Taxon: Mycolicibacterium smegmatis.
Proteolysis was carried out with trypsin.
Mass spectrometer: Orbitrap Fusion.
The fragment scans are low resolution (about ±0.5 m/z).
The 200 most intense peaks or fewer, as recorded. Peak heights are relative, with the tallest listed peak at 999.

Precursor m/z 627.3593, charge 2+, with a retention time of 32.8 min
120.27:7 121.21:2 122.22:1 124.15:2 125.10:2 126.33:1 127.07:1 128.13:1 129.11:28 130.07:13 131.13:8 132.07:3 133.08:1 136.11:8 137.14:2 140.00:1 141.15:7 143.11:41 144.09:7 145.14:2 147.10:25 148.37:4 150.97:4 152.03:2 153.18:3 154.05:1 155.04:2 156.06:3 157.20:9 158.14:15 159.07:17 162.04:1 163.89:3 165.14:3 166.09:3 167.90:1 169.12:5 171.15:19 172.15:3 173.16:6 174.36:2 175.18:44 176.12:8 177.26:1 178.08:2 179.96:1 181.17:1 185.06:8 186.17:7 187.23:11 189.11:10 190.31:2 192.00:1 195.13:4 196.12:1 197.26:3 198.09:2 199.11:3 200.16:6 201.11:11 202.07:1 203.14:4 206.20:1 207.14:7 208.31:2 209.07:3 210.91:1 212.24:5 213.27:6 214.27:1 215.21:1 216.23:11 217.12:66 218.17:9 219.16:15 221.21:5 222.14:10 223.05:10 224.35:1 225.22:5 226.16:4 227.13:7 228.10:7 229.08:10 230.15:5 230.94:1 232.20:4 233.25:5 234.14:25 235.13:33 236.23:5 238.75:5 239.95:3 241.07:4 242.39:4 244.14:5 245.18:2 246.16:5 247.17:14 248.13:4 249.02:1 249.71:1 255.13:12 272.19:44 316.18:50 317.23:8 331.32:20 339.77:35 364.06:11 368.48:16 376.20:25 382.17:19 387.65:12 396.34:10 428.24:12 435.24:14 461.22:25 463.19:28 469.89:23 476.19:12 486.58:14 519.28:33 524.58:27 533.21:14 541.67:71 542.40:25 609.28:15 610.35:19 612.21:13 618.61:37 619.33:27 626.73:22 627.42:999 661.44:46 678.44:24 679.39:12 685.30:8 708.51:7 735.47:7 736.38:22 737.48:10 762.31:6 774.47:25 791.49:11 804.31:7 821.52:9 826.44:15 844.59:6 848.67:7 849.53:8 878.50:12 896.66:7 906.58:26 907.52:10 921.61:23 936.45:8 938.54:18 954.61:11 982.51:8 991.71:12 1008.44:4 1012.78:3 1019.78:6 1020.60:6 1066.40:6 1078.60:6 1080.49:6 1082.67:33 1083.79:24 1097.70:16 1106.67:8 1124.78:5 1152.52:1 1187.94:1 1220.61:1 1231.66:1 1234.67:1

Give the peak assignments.
y1 (175.18); y2 (272.19); y3 (428.24); y5 (678.44); y5²⁺ (339.77); y6 (791.49); y6²⁺ (396.34); y7 (938.54); y7²⁺ (469.89); y8²⁺ (519.28); b2 (217.12); b3 (316.18); b4 (463.19); b7 (826.44); b8 (982.51); y1-H2O (157.20); y1-NH3 (158.14); y2-NH3 (255.13); y8-NH3 (1020.60); b2-H2O (199.11); a2 (189.11); a4 (435.24); a8 (954.61); p-H2O²⁺ (618.61); p-NH3²⁺ (619.33); y5 iso1 (679.39)

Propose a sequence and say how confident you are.
SEVFIHLRPR (99%)

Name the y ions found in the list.
y1, y2, y3, y5, y6, y7 and y8.

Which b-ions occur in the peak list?
b2, b3, b4, b7 and b8.